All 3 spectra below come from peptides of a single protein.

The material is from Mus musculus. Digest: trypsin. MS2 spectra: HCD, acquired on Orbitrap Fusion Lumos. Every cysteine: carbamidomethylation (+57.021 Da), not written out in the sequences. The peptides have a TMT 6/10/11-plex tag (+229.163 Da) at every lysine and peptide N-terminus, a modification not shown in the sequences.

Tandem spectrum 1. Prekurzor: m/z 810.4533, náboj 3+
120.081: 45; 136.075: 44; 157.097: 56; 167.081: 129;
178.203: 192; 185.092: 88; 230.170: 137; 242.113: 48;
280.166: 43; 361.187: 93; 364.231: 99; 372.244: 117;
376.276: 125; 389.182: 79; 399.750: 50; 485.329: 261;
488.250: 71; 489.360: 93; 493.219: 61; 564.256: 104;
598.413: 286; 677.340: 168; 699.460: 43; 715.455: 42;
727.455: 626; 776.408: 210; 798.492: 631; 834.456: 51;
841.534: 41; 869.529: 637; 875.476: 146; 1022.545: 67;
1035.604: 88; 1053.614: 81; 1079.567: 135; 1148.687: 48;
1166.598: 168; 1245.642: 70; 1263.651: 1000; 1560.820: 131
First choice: AALLEAAPSLPSGFVVLASCAR (0.99)
Peak identities: immonium F at 120.081, int. PS-CO at 157.097, int. PS-H2O at 167.081, int. PS at 185.092, cleaved tag at 230.170, int. PSG at 242.113, b2 at 372.244, int. PSGF at 389.182, b3 at 485.329, int. PSGFV at 488.250, y4 at 493.219, y5 at 564.256, b4 at 598.413, y6 at 677.340, a5 at 699.460, b5 at 727.455, y7 at 776.408, b6 at 798.492, a7 at 841.534, b7 at 869.529, y8 at 875.476, y9 at 1022.545, b9-H2O at 1035.604, b9 at 1053.614, y10 at 1079.567, b10-H2O at 1148.687, y11 at 1166.598, y12-H2O at 1245.642, y12 at 1263.651, y15 at 1560.820

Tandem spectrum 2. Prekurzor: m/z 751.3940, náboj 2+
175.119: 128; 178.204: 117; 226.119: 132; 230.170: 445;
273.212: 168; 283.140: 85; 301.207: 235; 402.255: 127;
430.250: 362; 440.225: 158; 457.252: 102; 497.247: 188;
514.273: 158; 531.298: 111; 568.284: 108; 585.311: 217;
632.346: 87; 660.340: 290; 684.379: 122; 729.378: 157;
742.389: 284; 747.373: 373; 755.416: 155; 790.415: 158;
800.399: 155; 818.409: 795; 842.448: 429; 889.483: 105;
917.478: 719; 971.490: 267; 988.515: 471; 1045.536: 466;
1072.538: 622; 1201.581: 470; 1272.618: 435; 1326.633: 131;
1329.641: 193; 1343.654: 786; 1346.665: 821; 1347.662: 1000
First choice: AETESAVAGPQGR (0.99)
Peak identities: y1 at 175.119, int. PQ at 226.119, cleaved tag at 230.170, a1 at 273.212, int. GPQ at 283.140, b1 at 301.207, a2 at 402.255, b2 at 430.250, y4-NH3 at 440.225, y4 at 457.252, y5-NH3 at 497.247, y5 at 514.273, b3 at 531.298, y6-NH3 at 568.284, y6 at 585.311, a4 at 632.346, b4 at 660.340, y7 at 684.379, precursor-H2O++ at 742.389, b5 at 747.373, y8 at 755.416, a6 at 790.415, b6-H2O at 800.399, b6 at 818.409, y9 at 842.448, a7 at 889.483, b7 at 917.478, y10 at 971.490, b8 at 988.515, b9 at 1045.536, y11 at 1072.538, y12 at 1201.581

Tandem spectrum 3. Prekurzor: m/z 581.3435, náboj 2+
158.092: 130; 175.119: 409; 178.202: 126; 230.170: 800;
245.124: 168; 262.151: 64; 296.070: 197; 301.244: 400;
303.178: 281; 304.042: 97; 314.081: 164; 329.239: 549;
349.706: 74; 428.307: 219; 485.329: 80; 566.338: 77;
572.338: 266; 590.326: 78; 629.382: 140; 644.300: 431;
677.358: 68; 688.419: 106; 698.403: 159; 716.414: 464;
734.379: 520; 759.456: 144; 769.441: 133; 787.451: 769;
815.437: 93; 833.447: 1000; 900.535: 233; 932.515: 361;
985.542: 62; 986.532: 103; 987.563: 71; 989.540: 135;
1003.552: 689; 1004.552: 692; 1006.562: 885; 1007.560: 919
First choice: VVGSGSALSR (0.99)
Peak identities: y1-NH3 at 158.092, y1 at 175.119, cleaved tag at 230.170, y2-NH3 at 245.124, y2 at 262.151, a1 at 301.244, b1 at 329.239, b2 at 428.307, b3 at 485.329, precursor-H2O++ at 572.338, y6 at 590.326, b5 at 629.382, y7 at 677.358, a6 at 688.419, b6-H2O at 698.403, b6 at 716.414, y8 at 734.379, a7 at 759.456, b7-H2O at 769.441, b7 at 787.451, y9-H2O at 815.437, y9 at 833.447, b8 at 900.535, b9 at 987.563

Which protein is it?
Sedoheptulokinase (Shpk, Q9D5J6).

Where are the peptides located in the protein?
AALLEAAPSLPSGFVVLASCAR (19-40), AETESAVAGPQGR (44-56), VVGSGSALSR (425-434).

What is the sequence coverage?
The covered part amounts to 45 of 476 residues (9%).